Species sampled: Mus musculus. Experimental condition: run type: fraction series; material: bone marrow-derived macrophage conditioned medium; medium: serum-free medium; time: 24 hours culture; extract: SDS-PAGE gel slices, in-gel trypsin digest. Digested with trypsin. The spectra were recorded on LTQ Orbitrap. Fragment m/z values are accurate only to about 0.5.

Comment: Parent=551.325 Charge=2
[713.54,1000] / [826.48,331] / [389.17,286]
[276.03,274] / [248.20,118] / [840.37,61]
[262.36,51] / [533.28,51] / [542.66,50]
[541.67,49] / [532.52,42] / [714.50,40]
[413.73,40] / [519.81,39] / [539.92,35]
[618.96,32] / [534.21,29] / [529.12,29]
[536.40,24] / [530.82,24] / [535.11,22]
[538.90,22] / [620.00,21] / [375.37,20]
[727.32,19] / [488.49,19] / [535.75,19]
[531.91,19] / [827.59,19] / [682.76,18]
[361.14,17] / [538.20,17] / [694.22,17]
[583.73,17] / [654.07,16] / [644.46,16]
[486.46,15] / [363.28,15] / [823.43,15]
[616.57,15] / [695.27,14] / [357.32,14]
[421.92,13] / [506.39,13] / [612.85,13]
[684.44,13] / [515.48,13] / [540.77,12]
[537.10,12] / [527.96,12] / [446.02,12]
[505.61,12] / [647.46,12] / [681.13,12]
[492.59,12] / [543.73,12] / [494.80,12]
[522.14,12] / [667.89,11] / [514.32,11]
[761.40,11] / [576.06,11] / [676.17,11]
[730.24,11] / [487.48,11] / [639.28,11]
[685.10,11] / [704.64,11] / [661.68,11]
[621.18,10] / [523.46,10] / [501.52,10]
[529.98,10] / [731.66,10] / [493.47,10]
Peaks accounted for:
262.36 → y2+ +SR
375.37 → y3+ +L
713.54 → y6+ +PQL
826.48 → y7+ +I
413.73 → y7++
276.03 → b2+ +[Carbamidomethyl]-AF
389.17 → b3+ +I
840.37 → b7+
248.20 → a2+
714.50 → y6+ isotope
827.59 → y7+ isotope
Peptide call: [Carbamidomethyl]-AFIPQLLSR (confidence 70%)